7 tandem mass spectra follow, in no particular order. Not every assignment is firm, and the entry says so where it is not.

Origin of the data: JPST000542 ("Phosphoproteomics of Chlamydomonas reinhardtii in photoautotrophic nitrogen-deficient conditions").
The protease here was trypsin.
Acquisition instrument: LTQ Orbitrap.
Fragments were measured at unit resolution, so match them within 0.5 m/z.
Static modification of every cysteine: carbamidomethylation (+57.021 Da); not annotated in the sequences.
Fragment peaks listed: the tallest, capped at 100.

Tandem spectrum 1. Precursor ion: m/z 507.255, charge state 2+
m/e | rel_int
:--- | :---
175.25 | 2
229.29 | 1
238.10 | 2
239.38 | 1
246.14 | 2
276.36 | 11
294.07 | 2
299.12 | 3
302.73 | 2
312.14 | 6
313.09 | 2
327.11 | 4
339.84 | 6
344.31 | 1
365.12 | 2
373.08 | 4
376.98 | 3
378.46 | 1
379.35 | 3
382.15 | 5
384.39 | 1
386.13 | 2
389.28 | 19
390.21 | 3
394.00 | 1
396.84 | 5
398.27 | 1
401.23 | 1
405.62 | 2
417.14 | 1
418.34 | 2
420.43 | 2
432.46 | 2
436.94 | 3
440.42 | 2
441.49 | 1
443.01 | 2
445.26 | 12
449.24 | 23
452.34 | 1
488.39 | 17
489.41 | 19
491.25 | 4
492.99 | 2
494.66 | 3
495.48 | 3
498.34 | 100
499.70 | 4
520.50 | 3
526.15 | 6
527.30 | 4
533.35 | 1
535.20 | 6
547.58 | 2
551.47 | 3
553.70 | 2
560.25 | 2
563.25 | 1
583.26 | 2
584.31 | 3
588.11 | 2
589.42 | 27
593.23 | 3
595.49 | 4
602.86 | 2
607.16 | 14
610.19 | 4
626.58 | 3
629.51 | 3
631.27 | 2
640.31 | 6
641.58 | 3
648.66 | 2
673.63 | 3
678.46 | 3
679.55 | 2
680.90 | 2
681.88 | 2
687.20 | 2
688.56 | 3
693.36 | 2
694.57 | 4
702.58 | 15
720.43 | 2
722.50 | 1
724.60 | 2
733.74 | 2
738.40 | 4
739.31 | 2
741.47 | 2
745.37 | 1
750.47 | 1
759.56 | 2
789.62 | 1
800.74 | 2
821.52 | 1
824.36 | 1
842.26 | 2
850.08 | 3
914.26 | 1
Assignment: S(+79.97)GSLTVLTR
Est. probability: 80%
Other contenders: SGS(+79.97)LTVLTR - 20%
These differ only in where the modification sits.
Ion assignments, assuming the first:
y2: 276.36
y3: 389.28
y4: 488.39
y5: 589.42
y6: 702.58
b3: 312.14
b5: 526.15
b7: 738.40
b6-H3PO4: 527.30
b8-H3PO4: 741.47
precursor-H2O++: 498.34
y3 M+1: 390.21
b7 M+1: 739.31

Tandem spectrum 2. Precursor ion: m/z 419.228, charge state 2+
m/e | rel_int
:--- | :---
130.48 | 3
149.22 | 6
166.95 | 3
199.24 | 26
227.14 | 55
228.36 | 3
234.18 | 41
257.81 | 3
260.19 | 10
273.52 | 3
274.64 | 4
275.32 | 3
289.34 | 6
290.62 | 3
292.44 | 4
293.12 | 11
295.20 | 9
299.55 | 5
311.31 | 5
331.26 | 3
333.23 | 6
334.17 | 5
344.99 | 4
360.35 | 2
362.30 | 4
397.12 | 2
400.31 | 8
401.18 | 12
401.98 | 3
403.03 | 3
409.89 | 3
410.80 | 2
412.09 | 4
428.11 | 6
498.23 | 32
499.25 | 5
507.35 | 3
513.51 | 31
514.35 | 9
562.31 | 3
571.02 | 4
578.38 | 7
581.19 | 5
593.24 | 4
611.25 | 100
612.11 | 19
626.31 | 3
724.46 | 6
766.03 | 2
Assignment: LLLPSS(+79.97)K
Est. probability: 50%
Other contenders: LLLPS(+79.97)SK - 45%
These differ only in where the modification sits.
Ion assignments, assuming the first:
y3: 401.18
y4: 498.23
y5: 611.25
y6: 724.46
b2: 227.14
y4-H3PO4: 400.31
y5-H3PO4: 513.51
y6-H3PO4: 626.31
a2: 199.24
y3 M+1: 401.98
y4 M+1: 499.25
y5-H3PO4 M+1: 514.35
y5 M+1: 612.11

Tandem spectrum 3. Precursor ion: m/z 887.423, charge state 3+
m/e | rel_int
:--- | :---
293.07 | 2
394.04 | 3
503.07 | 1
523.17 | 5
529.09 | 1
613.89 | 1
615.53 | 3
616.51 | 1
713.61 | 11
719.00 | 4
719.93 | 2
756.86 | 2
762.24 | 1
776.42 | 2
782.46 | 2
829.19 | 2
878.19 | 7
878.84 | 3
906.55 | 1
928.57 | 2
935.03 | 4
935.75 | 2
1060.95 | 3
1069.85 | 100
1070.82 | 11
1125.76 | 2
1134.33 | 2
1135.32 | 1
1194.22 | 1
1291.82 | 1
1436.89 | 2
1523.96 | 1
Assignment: DDYEPGDLGFDPLGLKPTDPEELK
Est. probability: 90%
Bonds covered: 7 of 23
Ion assignments:
y5: 615.53
y8: 928.57
y13: 1436.89
y13++: 719.00
y16++: 878.84
y17++: 935.03
y20++: 1069.85
y20+++: 713.61
b3: 394.04
b4: 523.17
y5 M+1: 616.51

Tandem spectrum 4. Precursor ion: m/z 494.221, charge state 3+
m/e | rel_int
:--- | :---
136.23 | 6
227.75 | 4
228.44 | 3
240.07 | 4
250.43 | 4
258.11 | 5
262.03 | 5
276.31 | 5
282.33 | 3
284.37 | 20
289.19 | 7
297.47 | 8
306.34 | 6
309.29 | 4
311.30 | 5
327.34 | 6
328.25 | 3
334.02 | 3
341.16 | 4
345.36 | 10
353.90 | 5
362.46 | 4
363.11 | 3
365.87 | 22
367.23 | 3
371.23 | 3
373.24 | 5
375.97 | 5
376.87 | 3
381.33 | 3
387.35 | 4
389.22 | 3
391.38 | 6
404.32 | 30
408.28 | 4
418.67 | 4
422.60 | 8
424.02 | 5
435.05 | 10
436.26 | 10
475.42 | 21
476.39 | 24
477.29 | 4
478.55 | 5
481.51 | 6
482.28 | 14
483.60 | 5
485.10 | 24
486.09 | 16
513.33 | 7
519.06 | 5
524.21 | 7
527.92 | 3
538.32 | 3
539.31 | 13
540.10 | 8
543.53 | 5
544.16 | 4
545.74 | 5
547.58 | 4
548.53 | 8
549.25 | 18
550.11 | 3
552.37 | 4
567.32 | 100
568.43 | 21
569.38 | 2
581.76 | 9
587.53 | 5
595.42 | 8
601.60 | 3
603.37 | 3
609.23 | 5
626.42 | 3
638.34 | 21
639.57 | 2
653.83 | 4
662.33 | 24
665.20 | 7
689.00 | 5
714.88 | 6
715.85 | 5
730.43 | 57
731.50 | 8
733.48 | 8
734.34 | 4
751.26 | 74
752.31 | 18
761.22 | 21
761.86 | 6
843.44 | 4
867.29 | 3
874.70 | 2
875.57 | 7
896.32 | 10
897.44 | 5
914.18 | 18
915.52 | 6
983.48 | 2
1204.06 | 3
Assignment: FGSVSCLYYDNR
Est. probability: 99%
Bonds covered: 7 of 11
Ion assignments:
y2: 289.19
y3: 404.32
y4: 567.32
y4++: 284.37
y5: 730.43
y5++: 365.87
y6: 843.44
y9++: 595.42
b4: 391.38
b6: 638.34
b7: 751.26
b9++: 539.31
y4-H2O: 549.25
b7-H2O: 733.48
imm Y: 136.23
y4-H2O M+1: 550.11
y4 M+1: 568.43
y5 M+1: 731.50
b7-H2O M+1: 734.34
b7 M+1: 752.31

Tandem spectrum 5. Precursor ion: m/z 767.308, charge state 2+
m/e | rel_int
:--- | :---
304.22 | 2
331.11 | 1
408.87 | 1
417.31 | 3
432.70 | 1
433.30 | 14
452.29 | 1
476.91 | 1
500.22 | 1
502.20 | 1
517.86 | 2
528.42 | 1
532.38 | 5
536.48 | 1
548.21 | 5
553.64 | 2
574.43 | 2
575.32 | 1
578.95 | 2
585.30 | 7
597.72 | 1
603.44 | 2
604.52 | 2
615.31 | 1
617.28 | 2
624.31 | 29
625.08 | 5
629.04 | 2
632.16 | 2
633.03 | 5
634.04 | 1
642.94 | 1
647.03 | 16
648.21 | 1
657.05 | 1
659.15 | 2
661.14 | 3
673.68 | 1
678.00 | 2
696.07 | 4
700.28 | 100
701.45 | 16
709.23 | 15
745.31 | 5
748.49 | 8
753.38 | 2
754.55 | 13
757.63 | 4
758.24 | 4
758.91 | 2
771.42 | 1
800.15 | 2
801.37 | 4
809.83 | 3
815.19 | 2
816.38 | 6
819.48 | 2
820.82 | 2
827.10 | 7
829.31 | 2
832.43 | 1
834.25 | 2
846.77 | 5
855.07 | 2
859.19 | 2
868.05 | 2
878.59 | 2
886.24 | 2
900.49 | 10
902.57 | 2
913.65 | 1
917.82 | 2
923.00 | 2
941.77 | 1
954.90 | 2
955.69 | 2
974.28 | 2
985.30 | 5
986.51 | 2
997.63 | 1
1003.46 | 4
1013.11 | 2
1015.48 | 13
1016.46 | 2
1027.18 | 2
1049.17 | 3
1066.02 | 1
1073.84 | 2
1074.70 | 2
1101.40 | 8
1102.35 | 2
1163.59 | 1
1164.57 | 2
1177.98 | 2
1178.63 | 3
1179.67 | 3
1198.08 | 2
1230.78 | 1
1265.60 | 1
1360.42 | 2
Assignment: T(+79.97)SSYDEAPAVEER
Est. probability: 50%
Other contenders: TS(+79.97)SYDEAPAVEER - 30%; TSS(+79.97)YDEAPAVEER - 15%
These differ only in where the modification sits.
Ion assignments, assuming the first:
y2: 304.22
y3: 433.30
y4: 532.38
y5: 603.44
y6: 700.28
y8: 900.49
y9: 1015.48
y10: 1178.63
b10: 1101.40
y5-H2O: 585.30
y7-H2O: 753.38
y7-NH3: 754.55
y11-H2O++: 624.31
b6-H2O: 745.31
b7-H2O: 816.38
b10-H3PO4: 1003.46
y6 M+1: 701.45
y9 M+1: 1016.46
b10 M+1: 1102.35

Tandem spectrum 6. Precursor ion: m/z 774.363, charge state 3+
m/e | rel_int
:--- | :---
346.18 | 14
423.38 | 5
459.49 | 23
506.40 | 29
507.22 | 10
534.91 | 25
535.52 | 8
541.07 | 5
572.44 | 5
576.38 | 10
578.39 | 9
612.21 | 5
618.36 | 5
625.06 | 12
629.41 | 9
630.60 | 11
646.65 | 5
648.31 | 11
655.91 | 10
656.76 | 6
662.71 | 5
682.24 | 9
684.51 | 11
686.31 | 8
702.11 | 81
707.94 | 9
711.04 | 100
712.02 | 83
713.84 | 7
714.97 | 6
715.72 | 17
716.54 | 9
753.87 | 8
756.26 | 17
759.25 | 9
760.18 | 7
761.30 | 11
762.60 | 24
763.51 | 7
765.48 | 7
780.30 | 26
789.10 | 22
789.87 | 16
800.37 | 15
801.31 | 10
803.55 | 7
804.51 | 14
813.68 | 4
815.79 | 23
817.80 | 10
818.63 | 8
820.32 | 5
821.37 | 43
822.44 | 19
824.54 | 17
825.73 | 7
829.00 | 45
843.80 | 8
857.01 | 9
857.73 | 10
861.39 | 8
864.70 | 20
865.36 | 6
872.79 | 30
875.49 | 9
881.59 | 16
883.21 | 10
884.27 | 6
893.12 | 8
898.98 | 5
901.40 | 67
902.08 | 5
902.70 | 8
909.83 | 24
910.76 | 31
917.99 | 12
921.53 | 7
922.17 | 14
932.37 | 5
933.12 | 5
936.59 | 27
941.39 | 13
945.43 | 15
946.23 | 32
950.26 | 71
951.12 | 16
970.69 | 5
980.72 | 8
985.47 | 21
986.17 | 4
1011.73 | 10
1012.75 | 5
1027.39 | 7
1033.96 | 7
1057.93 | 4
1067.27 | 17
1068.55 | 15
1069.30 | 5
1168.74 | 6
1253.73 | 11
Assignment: TSYAGNARPPS(+79.97)AGPGGGGGGILGNR
Est. probability: 60%
Other contenders: TSY(+79.97)AGNARPPSAGPGGGGGGILGNR - 20%; TS(+79.97)YAGNARPPSAGPGGGGGGILGNR - 10%; T(+79.97)SYAGNARPPSAGPGGGGGGILGNR - 5%
These differ only in where the modification sits.
Ion assignments, assuming the first:
y3: 346.18
y5: 572.44
y6: 629.41
y7: 686.31
y9: 800.37
y12++: 506.40
y13: 1068.55
y13++: 534.91
y18++: 829.00
y19++: 864.70
y20++: 921.53
y21++: 950.26
y22++: 985.47
y23++: 1067.27
b4: 423.38
b8: 821.37
b12: 1253.73
b13++: 655.91
b16++: 761.30
b20++: 875.49
y20-H3PO4++: 872.79
y22-H3PO4++: 936.59
b7-NH3: 648.31
b12-H3PO4++: 578.39
b21-H3PO4++: 883.21
y17-H3PO4++ or y16++: 702.11
b9-NH3 or y21-H3PO4++: 901.40
b8 M+1: 822.44

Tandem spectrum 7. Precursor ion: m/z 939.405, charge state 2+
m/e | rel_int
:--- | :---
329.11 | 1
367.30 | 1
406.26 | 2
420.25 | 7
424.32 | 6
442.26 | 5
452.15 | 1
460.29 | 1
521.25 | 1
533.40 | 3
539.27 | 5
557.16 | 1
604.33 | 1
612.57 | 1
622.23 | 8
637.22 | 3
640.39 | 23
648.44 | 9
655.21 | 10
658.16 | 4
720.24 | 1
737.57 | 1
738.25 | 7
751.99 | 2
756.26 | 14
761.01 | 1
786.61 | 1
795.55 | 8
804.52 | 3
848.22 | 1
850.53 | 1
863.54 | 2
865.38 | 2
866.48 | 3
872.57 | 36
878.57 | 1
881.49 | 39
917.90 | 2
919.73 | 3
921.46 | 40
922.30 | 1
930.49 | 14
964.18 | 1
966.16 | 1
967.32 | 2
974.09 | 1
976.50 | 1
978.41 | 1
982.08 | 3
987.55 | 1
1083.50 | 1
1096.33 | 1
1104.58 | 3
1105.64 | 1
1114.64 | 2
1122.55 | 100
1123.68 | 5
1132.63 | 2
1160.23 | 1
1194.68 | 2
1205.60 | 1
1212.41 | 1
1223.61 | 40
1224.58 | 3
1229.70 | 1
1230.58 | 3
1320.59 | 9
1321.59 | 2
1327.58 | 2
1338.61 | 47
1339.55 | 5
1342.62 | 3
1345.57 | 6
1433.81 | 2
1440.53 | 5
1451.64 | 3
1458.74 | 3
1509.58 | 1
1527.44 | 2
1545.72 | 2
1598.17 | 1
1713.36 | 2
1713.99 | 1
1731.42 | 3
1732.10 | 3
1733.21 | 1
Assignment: ATS(+79.97)SIDTPETFDLSADK
Est. probability: 60%
Other contenders: ATSS(+79.97)IDTPETFDLSADK - 20%; AT(+79.97)SSIDTPETFDLSADK - 20%
These differ only in where the modification sits.
Ion assignments, assuming the first:
y4: 420.25
y5: 533.40
y6: 648.44
y7: 795.55
y10: 1122.55
y11: 1223.61
y12: 1338.61
y13: 1451.64
b6: 655.21
b7: 756.26
b11: 1230.58
b12: 1345.57
b13: 1458.74
b14: 1545.72
y10-H2O: 1104.58
y12-H2O: 1320.59
y15-H3PO4++: 804.52
b4-H3PO4: 329.11
b5-H3PO4: 442.26
b6-H2O: 637.22
b7-H2O: 738.25
b11-H3PO4: 1132.63
b13-H2O: 1440.53
precursor-H2O++: 930.49
y10-H2O M+1: 1105.64
y10 M+1: 1123.68
y11 M+1: 1224.58
y12 M+1: 1339.55